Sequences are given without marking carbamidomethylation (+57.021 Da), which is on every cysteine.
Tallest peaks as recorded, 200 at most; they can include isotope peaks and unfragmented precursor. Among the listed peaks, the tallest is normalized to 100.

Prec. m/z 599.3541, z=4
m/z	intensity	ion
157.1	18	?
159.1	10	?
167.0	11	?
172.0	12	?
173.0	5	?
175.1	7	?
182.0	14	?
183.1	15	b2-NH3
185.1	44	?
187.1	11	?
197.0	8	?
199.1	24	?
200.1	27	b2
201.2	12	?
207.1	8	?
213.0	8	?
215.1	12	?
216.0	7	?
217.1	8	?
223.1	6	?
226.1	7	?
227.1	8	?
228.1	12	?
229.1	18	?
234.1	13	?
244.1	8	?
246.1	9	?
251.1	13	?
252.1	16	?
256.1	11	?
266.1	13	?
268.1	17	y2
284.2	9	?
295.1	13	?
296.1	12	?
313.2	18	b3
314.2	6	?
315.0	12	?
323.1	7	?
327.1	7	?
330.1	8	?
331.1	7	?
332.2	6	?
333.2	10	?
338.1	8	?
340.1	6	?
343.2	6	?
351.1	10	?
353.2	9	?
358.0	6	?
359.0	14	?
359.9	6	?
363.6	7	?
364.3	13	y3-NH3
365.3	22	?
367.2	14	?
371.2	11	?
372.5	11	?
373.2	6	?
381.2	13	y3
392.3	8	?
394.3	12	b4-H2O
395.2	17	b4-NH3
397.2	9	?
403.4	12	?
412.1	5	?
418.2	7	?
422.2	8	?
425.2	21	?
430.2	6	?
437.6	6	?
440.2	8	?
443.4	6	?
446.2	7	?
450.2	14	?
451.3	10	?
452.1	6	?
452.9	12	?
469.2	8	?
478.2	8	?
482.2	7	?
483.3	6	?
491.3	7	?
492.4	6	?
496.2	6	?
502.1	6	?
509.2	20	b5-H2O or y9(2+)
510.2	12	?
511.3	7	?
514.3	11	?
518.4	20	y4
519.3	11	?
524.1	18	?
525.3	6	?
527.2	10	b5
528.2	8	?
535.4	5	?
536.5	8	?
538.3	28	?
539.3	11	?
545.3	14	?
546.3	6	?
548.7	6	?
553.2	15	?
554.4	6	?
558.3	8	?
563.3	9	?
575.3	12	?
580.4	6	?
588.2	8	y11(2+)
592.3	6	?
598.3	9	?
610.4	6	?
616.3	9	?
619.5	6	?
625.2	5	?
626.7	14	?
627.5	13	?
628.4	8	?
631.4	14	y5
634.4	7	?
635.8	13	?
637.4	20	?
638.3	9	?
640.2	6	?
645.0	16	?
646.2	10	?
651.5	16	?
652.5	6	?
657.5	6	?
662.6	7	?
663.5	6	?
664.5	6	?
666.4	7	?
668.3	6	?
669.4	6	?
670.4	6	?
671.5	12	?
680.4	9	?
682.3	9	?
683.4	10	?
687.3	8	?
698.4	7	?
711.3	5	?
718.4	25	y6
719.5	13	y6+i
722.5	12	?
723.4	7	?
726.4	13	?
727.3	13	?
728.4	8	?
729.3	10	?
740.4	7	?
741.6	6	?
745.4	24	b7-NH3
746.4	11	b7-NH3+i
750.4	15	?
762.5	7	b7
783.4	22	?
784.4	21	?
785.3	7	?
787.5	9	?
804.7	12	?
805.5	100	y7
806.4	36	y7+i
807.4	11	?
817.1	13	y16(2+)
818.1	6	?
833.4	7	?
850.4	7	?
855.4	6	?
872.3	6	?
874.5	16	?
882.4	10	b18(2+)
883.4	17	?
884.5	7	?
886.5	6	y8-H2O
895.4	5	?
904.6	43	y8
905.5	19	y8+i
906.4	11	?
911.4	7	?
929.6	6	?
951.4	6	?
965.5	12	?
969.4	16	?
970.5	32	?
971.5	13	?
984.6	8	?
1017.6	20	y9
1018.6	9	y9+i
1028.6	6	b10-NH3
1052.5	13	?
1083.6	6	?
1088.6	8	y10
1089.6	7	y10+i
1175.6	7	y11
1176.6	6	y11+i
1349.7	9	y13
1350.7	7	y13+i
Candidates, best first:
1) QAIVDK[Label:13C(6)15N(2)]VPSVSSSALVSSLHLLK[Label:13C(6)15N(2)]	99%
Modified residues: a heavy SILAC label on K6 and a heavy SILAC label on K23
Calculated mass: 2393.3865 Da
Error: +0.3 ppm
Matched intensity: 26%
Source protein: Coatomer subunit gamma-1 (COPG1, Q9Y678)
Protein's organism: Homo sapiens
Order taken from the database: Q1-A2, V4-D5, K6-V7, P8-V10, L22-K23

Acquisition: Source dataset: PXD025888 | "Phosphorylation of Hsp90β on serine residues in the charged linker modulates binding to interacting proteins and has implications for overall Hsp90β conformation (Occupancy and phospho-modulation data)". The sample material stems from Homo sapiens. Spectra from Orbitrap Fusion. Fragment masses are of low resolution, good to about 0.5 m/z.